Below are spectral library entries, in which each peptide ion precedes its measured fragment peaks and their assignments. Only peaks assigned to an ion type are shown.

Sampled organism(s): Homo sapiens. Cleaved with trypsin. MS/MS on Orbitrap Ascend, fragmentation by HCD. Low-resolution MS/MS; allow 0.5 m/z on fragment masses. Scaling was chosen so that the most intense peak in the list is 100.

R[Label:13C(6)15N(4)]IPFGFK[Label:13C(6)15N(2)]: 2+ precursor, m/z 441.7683
120.06/100.0 immonium F
137.16/90.5 y(1)-18
155.12/42.8 y(1)
252.15/27.9 a(2)
263.16/10.3 b(2)-17
280.19/22.3 b(2)
285.13/17.6 y(2)-17
302.18/21.3 y(2)
432.84/11.3 precursor-18^2+
524.31/13.4 b(4)
581.37/98.6 b(5)
603.43/19.7 y(5)
728.44/35.3 b(6)
Assignment confidence: confident, 99%